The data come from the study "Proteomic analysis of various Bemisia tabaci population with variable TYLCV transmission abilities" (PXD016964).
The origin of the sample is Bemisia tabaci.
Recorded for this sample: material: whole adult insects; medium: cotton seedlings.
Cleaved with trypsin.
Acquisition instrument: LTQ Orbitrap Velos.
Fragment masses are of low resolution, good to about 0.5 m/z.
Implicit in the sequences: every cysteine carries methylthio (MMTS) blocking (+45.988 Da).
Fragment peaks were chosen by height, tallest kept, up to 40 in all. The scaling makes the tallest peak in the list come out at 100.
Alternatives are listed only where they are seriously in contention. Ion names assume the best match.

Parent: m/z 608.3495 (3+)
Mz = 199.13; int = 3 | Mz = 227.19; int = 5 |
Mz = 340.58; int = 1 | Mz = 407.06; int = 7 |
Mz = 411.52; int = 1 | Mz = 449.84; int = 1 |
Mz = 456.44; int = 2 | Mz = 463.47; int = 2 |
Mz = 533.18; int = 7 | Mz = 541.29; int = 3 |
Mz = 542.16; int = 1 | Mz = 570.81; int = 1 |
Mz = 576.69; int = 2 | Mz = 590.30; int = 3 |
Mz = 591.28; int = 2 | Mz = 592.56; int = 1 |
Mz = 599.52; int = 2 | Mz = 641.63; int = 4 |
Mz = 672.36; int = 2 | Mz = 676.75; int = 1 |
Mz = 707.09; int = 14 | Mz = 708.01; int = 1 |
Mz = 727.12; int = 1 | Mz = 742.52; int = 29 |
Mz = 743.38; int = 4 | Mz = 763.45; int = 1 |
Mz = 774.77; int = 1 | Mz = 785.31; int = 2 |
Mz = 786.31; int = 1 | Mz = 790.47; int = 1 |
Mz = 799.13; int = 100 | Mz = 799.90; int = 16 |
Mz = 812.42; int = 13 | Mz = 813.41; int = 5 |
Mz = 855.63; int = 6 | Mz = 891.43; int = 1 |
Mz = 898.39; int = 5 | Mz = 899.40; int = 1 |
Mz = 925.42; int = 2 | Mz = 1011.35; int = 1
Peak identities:
- y7+, 812.42
- y8+, 925.42
- y10++, 541.29
- y12++, 641.63
- y13++, 707.09
- y15++, 799.13
- y16++, 855.63
- b2+, 227.19
- b9+, 898.39
- a2+, 199.13
- y14++ or b7+, 742.52
- y7+ M+1, 813.41
- b9+ M+1, 899.40
ID: ILIAMEAGVIPGNLHFK (99%)
Calculated monoisotopic mass: 1822.0175 Da
Precursor mass error: +5.0 ppm
Matched intensity: 73%
Backbone bonds with an ion: 7 of 16
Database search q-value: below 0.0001
Precursor neutral mass: 1822.027 Da